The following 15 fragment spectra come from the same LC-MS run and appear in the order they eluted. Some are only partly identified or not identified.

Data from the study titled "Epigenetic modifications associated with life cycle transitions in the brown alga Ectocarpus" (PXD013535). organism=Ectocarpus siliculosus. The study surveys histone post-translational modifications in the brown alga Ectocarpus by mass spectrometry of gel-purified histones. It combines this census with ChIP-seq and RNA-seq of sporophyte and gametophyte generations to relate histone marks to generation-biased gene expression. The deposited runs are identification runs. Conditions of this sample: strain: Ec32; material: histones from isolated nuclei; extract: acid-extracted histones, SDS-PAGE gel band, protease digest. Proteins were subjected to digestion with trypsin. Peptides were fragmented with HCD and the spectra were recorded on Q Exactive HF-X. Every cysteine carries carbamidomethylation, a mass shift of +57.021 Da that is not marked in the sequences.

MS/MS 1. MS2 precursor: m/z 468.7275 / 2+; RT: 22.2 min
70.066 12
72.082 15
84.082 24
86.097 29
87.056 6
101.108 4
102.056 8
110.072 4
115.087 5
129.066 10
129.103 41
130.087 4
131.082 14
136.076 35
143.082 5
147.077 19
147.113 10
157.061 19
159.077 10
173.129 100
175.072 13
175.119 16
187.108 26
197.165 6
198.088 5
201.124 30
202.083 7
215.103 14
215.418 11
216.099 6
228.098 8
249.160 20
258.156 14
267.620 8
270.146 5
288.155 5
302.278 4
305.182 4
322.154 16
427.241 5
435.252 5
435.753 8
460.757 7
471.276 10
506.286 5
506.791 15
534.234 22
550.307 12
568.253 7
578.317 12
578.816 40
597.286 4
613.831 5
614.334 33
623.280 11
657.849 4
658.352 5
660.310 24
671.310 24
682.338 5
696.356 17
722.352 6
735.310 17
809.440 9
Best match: DVVGSAM(+15.99)NK (confidence 0.55)
Matched peaks: Imm-V at 72.08, Imm-K-NH3 at 84.08, Imm-N at 87.06, Imm-K at 101.11, y1-H2O at 129.10, y1-NH3 at 130.09, y1 at 147.11, a2 at 187.11, b2 at 215.10, y6 at 623.28, y7-CH4SO at 658.35, y7 at 722.35
Looks chimeric with: KIVEYGTK/2 at m/z 469.27, with y3 at 305.18, y5 at 597.29, y6 at 696.36, y7 at 809.44

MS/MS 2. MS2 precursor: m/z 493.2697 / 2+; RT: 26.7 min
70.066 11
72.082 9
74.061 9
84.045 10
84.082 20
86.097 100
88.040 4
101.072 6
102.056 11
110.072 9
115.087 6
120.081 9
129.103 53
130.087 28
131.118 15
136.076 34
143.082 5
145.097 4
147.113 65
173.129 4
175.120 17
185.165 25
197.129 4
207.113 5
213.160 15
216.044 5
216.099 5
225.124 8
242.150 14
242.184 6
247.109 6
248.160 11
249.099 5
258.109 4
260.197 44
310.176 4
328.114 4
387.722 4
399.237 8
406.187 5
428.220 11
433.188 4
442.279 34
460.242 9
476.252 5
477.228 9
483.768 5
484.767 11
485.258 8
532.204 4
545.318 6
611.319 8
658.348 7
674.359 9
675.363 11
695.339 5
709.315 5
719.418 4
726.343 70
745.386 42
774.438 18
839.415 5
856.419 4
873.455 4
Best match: RLEPDDIK (confidence 0.55)
Matched peaks: Imm-P at 70.07, Imm-E-H2O at 84.05, Imm-K-NH3 at 84.08, Imm-L/I at 86.10, Imm-D at 88.04, Imm-E at 102.06, y1-H2O at 129.10, y1-NH3 at 130.09, y1 at 147.11, y2-H2O at 242.18, y2 at 260.20, internal-PDD at 328.11, b3 at 399.24, b5 at 611.32, b6-NH3 at 709.32, b6 at 726.34, b7 at 839.42

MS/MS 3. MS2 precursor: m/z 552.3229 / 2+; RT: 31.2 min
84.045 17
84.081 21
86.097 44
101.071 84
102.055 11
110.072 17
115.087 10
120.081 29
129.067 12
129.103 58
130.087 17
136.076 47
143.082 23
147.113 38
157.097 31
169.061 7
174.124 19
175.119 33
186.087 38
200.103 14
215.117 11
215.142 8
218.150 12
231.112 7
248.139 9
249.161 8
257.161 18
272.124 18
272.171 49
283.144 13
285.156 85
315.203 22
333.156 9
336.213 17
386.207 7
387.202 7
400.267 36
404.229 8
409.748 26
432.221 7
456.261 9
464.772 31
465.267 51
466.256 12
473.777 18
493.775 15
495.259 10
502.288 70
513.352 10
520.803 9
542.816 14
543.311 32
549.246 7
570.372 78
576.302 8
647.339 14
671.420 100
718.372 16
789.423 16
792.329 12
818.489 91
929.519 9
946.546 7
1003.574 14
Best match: not identified

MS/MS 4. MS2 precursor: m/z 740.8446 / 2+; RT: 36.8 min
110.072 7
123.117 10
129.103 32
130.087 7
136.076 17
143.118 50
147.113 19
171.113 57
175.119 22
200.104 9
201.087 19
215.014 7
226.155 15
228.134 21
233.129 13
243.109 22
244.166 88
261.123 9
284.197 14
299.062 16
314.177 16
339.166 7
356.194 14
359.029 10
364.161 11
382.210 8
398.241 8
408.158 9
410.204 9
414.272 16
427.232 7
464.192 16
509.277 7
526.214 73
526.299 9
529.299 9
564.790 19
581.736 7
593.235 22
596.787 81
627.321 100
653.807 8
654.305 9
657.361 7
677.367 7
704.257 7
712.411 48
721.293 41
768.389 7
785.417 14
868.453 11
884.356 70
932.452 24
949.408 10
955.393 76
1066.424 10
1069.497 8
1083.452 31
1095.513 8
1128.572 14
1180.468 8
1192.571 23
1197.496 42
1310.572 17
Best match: AVLNQAYQECER (confidence 0.99)
PTMs: only the fixed ones; Elemental formula: C61H97N19O22S; Mass error: -2.0 ppm; Bonds covered: 9 of 11; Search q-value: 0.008; Organism: Ectocarpus siliculosus
Matched peaks: Imm-Y at 136.08, a2 at 143.12, b2 at 171.11, y1 at 175.12, b3 at 284.20, internal-LNQ at 356.19, b4 at 398.24, internal-LNQA at 427.23, y3 at 464.19, b5-NH3 at 509.28, b5 at 526.30, y4 at 593.24, y5 at 721.29, y6 at 884.36, y7 at 955.39, y8-NH3 at 1066.42, y8 at 1083.45, y9-NH3 at 1180.47, y9 at 1197.50, y10 at 1310.57
Looks chimeric with: SSNPYM(+15.99)QQDGLPK/2 at m/z 740.84, with y1 at 147.11, y2 at 244.17, y4 at 414.27, y5 at 529.30, y6 at 657.36, y7 at 785.42, y8 at 932.45, y9 at 1095.51, y10 at 1192.57

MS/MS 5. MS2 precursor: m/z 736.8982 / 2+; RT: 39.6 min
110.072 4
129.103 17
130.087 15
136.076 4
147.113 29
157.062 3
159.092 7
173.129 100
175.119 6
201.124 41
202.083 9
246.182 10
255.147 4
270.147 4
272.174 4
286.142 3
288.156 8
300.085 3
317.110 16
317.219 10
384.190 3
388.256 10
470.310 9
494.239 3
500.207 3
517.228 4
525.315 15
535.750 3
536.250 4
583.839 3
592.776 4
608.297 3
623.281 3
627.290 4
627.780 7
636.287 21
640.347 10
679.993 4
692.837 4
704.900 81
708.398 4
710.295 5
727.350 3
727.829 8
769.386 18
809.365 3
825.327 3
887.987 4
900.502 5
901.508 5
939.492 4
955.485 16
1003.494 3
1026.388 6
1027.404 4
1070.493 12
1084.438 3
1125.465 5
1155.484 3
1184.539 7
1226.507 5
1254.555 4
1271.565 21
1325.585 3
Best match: no peptide assigned
Some peaks fit a peptide that may have been co-isolated: SLSNDWEDHAAVK/2 at m/z 736.34, with y1 at 147.11, b2 at 201.12, y2 at 246.18, b3 at 288.16, y3 at 317.22, y4 at 388.26, b5 at 517.23, y5 at 525.32, y7 at 769.39, y9 at 1070.49, b9 at 1084.44, y10 at 1184.54, b11 at 1226.51, y11 at 1271.57

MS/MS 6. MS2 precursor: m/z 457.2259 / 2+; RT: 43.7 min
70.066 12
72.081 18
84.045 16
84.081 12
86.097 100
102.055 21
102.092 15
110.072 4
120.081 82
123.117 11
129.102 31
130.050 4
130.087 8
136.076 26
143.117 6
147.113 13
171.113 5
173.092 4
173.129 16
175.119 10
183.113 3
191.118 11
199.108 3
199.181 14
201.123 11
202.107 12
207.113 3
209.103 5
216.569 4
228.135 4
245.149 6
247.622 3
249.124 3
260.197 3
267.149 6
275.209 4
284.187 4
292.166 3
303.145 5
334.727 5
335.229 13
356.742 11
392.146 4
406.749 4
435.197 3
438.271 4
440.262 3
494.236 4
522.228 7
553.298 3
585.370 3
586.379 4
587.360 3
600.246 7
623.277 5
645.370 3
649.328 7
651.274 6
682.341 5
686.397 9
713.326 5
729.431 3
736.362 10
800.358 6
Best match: ISLDM(+15.99)YR (confidence 0.70)
Matched peaks: Imm-L/I at 86.10, Imm-Y at 136.08, a2 at 173.13, y1 at 175.12, b2-H2O at 183.11, b2 at 201.12, y4 at 600.25, y5-CH4SO at 649.33, y5 at 713.33, y6-CH4SO at 736.36, y6 at 800.36

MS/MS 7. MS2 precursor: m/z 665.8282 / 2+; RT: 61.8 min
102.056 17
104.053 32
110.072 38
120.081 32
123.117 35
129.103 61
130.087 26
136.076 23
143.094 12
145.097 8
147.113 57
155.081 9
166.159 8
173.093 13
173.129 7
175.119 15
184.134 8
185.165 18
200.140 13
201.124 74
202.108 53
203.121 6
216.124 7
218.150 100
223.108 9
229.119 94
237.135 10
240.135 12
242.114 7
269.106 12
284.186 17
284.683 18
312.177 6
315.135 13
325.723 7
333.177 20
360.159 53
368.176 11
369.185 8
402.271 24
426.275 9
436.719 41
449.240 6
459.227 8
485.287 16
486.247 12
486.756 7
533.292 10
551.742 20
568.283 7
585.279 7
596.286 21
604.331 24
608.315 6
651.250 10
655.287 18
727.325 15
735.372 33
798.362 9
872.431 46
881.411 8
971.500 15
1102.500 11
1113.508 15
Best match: unknown

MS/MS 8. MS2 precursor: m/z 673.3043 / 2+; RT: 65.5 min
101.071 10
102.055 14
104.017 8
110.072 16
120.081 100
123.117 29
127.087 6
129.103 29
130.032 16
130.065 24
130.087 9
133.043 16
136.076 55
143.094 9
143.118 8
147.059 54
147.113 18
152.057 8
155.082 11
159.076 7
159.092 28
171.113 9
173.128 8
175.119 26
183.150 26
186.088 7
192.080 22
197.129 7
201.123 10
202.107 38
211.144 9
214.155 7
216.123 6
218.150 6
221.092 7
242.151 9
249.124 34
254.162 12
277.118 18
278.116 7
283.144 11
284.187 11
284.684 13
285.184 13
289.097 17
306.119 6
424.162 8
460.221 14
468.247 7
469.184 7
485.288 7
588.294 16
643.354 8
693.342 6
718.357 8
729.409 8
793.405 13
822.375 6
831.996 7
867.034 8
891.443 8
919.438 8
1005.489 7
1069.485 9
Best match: unidentified

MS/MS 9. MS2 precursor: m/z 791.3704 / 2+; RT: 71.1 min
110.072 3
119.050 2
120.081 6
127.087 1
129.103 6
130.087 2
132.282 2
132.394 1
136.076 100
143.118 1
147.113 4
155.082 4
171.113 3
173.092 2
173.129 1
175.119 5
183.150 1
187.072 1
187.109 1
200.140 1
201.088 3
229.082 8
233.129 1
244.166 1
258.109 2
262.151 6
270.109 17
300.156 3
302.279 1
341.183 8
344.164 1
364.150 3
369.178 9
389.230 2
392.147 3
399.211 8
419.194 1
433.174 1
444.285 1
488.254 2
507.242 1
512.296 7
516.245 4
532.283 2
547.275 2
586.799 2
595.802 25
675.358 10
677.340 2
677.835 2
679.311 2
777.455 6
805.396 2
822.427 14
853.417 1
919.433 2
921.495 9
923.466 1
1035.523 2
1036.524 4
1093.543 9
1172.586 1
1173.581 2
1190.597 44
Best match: no peptide assigned

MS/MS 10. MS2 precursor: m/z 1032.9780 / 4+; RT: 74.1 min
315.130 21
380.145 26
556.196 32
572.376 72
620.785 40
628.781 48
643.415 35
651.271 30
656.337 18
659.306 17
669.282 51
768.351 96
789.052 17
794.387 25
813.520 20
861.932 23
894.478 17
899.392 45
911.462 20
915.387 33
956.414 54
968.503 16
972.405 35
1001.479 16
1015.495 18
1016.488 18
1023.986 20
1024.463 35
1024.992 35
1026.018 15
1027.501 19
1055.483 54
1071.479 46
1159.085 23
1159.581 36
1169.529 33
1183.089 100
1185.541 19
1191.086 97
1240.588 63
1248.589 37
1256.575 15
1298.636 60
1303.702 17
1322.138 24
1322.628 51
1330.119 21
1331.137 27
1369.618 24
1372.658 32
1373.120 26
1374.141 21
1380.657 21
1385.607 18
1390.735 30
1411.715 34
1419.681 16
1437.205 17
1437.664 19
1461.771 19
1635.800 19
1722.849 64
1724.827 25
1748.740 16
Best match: unidentified

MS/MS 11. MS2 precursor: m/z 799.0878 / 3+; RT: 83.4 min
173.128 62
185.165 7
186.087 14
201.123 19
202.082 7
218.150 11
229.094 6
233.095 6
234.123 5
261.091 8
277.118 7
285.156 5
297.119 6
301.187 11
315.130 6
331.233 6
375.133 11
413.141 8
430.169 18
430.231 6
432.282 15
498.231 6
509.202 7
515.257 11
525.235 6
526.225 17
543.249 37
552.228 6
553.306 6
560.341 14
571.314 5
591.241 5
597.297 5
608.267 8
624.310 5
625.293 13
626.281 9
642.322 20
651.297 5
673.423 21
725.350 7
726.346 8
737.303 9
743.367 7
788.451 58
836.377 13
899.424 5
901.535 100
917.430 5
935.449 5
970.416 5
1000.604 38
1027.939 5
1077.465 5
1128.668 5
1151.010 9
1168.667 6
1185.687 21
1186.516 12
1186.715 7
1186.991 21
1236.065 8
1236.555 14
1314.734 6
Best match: not identified

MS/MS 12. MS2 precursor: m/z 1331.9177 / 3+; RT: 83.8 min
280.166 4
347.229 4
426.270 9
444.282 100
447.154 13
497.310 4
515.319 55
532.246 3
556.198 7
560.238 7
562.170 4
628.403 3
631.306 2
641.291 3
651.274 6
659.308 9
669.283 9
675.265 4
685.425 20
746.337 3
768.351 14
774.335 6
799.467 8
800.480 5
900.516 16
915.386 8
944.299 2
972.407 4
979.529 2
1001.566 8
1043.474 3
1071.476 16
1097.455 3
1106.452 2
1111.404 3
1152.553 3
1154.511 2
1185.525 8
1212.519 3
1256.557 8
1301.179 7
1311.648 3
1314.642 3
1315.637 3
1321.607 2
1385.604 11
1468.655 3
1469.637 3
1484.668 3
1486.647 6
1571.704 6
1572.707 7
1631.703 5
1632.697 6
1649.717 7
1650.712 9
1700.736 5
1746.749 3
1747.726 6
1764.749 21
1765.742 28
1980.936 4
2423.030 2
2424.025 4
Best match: none found

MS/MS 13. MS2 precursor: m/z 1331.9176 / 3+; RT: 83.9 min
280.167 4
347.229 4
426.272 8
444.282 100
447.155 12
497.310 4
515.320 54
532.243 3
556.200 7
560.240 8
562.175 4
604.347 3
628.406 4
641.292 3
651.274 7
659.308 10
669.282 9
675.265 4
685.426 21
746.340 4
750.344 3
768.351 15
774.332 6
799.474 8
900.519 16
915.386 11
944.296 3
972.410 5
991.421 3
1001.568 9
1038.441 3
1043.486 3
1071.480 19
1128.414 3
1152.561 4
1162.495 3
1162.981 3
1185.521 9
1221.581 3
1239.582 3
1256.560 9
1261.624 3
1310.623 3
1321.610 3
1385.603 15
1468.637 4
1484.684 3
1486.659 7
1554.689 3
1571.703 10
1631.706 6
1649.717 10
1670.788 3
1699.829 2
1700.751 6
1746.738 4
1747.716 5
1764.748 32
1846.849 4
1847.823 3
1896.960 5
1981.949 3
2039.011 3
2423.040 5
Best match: unassigned

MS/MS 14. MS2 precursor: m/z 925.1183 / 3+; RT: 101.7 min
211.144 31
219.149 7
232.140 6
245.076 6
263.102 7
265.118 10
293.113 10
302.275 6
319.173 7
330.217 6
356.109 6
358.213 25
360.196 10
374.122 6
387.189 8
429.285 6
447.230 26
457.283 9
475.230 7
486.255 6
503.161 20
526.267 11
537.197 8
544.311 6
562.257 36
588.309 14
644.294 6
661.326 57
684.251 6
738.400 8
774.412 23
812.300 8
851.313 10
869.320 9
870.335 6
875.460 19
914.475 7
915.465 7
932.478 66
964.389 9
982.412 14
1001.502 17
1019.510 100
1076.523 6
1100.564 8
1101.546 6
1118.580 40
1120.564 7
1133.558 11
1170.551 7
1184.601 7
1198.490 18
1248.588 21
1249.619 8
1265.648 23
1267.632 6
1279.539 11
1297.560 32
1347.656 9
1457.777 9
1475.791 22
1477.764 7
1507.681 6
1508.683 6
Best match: unassigned

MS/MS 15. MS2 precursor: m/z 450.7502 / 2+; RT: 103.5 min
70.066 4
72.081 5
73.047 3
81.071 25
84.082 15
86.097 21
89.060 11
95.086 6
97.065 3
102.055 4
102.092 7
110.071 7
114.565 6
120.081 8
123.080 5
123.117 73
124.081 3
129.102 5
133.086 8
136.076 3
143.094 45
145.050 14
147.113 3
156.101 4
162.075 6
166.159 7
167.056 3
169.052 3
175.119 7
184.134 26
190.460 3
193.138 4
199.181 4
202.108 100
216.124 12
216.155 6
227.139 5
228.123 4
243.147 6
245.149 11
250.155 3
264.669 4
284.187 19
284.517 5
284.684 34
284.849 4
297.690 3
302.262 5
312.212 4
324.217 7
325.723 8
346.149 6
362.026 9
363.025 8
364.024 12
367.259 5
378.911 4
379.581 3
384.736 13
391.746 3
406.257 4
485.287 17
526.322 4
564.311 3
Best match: no reliable match